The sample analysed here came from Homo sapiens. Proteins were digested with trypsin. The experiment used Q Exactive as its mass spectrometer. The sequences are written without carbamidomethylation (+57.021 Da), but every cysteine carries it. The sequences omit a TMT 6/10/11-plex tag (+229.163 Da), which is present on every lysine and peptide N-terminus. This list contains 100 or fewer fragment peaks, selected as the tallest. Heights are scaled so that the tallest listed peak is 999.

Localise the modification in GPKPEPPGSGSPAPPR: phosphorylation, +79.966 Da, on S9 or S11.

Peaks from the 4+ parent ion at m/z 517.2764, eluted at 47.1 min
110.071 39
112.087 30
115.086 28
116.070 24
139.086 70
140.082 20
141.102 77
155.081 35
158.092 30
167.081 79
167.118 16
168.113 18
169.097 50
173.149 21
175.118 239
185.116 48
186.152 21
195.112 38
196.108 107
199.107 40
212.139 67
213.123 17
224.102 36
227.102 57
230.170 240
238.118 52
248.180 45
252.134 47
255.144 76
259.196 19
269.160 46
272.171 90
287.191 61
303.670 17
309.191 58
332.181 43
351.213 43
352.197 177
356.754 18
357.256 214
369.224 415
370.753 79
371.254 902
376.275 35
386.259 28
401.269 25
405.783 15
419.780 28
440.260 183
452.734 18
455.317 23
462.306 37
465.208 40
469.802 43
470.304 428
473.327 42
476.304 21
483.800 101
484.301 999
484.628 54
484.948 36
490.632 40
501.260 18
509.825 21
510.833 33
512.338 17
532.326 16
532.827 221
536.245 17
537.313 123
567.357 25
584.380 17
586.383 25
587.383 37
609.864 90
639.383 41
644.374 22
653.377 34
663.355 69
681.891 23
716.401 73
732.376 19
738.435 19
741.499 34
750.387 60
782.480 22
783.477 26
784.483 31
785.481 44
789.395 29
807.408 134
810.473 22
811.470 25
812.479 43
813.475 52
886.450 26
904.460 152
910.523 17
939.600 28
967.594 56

The site is S11: GPKPEPPGSGS(ph)PAPPR. b9^2+ at 653.377 and b10^2+ at 681.891: consistent with S11, not with S9.

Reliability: 99%
Annotation: 112.09 is imm. R-NH3, 141.10 is PA-CO internal, 155.08 is PG internal, 158.09 is y1-NH3, 167.12 is PP-CO internal, 169.10 is PA internal, 175.12 is y1, 185.12 is y3^2+, 195.11 is PP internal, 199.11 is PE-CO internal, 227.10 is PE internal, 230.17 is cleaved tag, 252.13 is PPG internal, 255.14 is y2-NH3, 259.20 is a1, 269.16 is y5^2+, 272.17 is y2, 287.19 is b1, 303.67 is y6-H3PO4^2+, 332.18 is y7-H3PO4^2+, 351.21 is y3-H2O, 352.20 is y3-NH3, 369.22 is y3, 371.25 is b3^2+, 419.78 is b4^2+, 440.26 is y4, 452.73 is y10-H3PO4^2+, 455.32 is PK internal, 484.30 is b5^2+, 501.26 is y11-H3PO4^2+, 532.83 is b6^2+, 537.31 is y5, 609.86 is b8^2+, 644.37 is b9-H2O^2+, 653.38 is b9^2+, 663.36 is y7-H3PO4, 681.89 is b10^2+, 716.40 is b11-H3PO4^2+, 741.50 is b3, 750.39 is y8-H3PO4, 807.41 is y9-H3PO4, 904.46 is y10-H3PO4, 939.60 is a5, 967.59 is b5